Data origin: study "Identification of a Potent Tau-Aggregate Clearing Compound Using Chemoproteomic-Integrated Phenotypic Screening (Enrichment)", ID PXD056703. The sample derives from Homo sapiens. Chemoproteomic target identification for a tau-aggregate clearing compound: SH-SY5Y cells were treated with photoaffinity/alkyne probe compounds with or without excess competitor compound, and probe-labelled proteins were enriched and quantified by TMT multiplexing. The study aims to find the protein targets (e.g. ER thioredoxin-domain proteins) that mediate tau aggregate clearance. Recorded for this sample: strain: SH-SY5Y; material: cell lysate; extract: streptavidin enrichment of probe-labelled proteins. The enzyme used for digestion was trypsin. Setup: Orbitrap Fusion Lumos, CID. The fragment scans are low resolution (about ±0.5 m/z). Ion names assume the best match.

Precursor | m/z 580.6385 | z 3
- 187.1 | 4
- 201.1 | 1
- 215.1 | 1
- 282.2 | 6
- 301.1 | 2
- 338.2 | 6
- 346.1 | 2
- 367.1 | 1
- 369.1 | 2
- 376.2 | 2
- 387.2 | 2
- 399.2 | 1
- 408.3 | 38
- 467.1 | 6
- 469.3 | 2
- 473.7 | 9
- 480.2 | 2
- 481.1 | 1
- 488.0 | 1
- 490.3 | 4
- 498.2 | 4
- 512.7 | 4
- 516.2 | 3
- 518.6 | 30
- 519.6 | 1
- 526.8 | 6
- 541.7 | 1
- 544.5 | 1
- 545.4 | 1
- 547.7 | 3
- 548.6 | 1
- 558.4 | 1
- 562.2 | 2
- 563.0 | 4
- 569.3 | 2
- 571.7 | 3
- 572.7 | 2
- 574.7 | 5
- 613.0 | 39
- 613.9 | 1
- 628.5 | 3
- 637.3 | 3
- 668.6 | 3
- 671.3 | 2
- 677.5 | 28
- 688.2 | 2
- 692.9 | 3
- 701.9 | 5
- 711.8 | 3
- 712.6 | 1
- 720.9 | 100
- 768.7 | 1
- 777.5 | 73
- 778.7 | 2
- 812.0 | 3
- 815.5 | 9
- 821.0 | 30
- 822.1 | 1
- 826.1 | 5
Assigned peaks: y2 +YR at 338.2, y3 +E at 467.1, y5²⁺ +K(+229.16)I at 469.3, y6²⁺ +D at 526.8, y8²⁺ +GD at 613.0, y9²⁺ +E at 677.5, y10²⁺ +S at 720.9, y11²⁺ +I at 777.5, y11³⁺ at 518.6, y12²⁺ +S at 821.0, b2 +VS at 187.1, b4 +IS at 387.2, b5 +E at 516.2, b10²⁺ at 637.3, b11²⁺ +E at 701.9, b3-H2O at 282.2, b5-H2O at 498.2
Proposed peptide: VSISEGDDK(+229.16)IEYR (almost certain, 99%)
PTMs: a TMT 6/10/11-plex tag on K9
Elemental formula: C72[13C]4H123N18[15N]O27
Calculated mass: 1738.8940 Da
Explained intensity: 71%
Bond coverage: 9 of 12
Protein match: rRNA 2'-O-methyltransferase fibrillarin (FBL, P22087)
Position in protein: 123-135
Protein's organism: Homo sapiens
Observed mass: 1738.894 Da
Residues whose order the peaks leave open: G6-D7, K9-I10, Y12-R13